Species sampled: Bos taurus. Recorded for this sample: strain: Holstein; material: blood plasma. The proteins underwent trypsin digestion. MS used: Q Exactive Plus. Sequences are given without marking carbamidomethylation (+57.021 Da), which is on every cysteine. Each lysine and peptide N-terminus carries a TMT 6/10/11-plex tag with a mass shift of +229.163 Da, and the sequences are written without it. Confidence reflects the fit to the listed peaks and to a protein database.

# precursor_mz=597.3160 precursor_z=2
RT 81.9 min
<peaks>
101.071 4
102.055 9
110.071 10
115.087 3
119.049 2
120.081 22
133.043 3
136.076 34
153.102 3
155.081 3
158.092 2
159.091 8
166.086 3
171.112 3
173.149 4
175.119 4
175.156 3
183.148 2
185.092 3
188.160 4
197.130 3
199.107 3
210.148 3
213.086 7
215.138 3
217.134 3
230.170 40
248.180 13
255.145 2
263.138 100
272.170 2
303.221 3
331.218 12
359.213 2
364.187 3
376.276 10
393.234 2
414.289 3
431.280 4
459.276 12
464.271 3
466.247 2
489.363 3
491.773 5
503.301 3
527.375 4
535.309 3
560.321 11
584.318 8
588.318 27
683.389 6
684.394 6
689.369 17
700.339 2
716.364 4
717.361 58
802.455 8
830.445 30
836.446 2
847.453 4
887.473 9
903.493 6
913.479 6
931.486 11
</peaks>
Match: TQEELTPF - 0.99
Modified residues: only the fixed ones; Precursor error: -0.3 ppm; Protein: Apolipoprotein A-II (APOA2, P81644); Residues: 68-75; Taxon: Bos taurus; Neutral mass: 1192.617 Da; Order not shown by the fragments: none
Explained peaks:
- y1, 166.086
- y2, 263.138
- y3, 364.187
- b1, 331.218
- b2, 459.276
- b3, 588.318
- b4, 717.361
- b5, 830.445
- b6, 931.486
- b4-NH3, 700.339
- b6-H2O, 913.479
- a1, 303.221
- a2, 431.280
- a3, 560.321
- a4, 689.369
- a5, 802.455
- a6, 903.493
- TP-CO internal, 171.112
- LT-H2O internal, 197.130
- TP internal, 199.107
- LT internal, 215.138
- imm(Q), 101.071
- imm(E), 102.055
- imm(F), 120.081
- tag ion, 230.170